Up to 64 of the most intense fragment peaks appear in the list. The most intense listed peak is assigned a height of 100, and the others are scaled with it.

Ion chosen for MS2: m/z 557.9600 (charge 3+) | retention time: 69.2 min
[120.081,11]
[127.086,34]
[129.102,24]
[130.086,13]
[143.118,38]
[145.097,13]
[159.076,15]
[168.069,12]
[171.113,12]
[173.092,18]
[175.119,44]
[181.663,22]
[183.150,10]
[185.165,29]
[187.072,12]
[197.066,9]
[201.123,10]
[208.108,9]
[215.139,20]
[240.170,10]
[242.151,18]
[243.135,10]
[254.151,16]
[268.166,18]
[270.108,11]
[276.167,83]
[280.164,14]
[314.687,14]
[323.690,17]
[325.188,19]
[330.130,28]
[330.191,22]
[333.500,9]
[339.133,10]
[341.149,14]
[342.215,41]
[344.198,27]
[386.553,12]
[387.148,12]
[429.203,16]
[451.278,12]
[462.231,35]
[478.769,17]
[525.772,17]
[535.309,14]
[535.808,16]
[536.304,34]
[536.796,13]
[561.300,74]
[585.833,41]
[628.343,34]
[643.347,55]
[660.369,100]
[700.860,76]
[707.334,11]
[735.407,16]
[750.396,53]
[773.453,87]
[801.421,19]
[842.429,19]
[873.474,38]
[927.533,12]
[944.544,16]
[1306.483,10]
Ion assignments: 175.12: y1, 344.20: y5^2, 536.30: y9^2, 585.83: y10^2, 643.35: y11^2, 700.86: y12^2, 750.40: y13^2, 173.09: b2, 254.15: b3-H2O, 145.10: a2, 330.13: internal VDD
Interpretation: ATVDDVVLGDNELRR (firm, 99%)
PTMs: none | Chemical formula: C69H118N22O26 | Calculated mass: 1670.8588 Da | Bonds covered: 7 of 14 | From protein: Uncharacterized protein Rv2850c (Rv2850c, P9WPR3) | Neutral mass: 1670.858 Da | Order not shown by the fragments: A1-T2, V7-D10, N11-R14

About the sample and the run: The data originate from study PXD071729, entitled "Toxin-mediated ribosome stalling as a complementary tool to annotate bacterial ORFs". Organism of origin: Mycobacterium tuberculosis H37Rv. Digestion protease: trypsin. The instrument was Orbitrap Eclipse.